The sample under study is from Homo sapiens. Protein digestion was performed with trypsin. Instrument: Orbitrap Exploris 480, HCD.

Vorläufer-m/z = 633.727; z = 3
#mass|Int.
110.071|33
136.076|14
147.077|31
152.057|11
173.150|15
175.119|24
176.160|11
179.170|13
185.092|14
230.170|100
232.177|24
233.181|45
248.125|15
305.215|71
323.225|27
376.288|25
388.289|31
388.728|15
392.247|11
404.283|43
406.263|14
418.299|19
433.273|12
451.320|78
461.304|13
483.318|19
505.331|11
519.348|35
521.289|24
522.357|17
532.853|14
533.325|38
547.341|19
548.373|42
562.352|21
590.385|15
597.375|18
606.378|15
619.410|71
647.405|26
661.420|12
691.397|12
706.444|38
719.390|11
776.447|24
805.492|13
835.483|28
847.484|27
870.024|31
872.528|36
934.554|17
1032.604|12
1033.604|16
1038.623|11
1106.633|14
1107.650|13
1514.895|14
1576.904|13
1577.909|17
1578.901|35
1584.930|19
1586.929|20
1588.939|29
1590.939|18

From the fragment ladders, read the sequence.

The 3+ precursor ion, m/z 633.727, has neutral mass 1898.159 Da.

y fragments, read from the C-terminus, starting with one water and one proton (19.018):
y1 451.320: +432.302 = K(+304.21)
y2 522.357: +71.037 = A
y3 619.410: +97.053 = P
y4 706.444: +87.034 = S
y5 835.483: +129.039 = E
y6 934.554: +99.071 = V
Beyond the last y ion, up to the whole peptide (MH+): 964.61 = unidentified residues

Reading the b ions from the N-terminus, with a proton (1.007) as the start:
b1 404.283: +403.276 = V with the terminal +304.21
b2 533.325: +129.042 = E

b 533.325 plus y 934.554 differs from the neutral mass plus two protons by 432.29 = K(+304.21)

Sequence matched: (tmtpro)-VEK(tmtpro)VESPAK(tmtpro) (theoretical mass 1898.166 Da).

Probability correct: 99%
Labelled peaks:
ion	m/z
y1	451.320
y2	522.357
y3	619.410
y4	706.444
y5	835.483
y6	934.554
b1	404.283
b2	533.325
b3^2+	483.318
b4^2+	532.853
b5^2+	597.375
a1	376.288
a2	505.331
internal EK(tmtpro)V	661.420
intact tag	305.215